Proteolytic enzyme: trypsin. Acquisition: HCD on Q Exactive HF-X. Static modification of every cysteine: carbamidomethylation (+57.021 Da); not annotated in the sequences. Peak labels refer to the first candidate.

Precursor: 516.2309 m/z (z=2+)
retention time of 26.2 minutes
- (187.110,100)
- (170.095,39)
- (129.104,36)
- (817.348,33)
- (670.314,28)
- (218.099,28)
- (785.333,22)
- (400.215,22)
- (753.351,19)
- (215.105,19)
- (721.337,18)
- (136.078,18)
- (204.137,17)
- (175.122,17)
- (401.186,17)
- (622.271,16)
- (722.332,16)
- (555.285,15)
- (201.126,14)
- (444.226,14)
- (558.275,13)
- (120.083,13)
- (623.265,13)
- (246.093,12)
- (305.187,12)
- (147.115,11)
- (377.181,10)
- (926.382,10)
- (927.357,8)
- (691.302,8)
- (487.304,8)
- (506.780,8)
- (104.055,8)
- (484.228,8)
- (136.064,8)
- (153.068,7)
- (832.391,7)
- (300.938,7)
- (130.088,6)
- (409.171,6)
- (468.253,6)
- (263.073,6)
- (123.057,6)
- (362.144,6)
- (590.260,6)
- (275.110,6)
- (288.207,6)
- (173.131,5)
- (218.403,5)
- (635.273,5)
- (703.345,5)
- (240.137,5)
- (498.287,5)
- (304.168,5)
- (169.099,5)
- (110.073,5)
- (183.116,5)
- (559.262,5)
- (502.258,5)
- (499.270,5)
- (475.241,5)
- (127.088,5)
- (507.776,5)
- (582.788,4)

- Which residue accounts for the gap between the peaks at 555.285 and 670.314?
  Gap of 115.029 observed, consistent with residue mass 115.027 for aspartate (D).

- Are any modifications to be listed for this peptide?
  Yes, it is modified: oxidation on M3.

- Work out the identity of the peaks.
  y1 +K	147.115
y2 +G	204.137
y3 +T	305.187
y4 +Y	468.253
y5 +S	555.285
y6 +D	670.314
y7 +M(+15.99)	817.348
b2 +DV	215.105
b3 +M(+15.99)	362.144
y1-H2O	129.104
y1-NH3	130.088
y7-CH4SO	753.351
a2	187.110
p-CH4SO 2+	484.228
immonium M	104.055
immonium Y	136.078

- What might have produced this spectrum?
  DVM(+15.99)DSYTGK - 0.99

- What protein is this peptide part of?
  Foldase protein PrsA (prsA, A0AAW8RA13, Carnobacterium divergens), residues 278 to 286.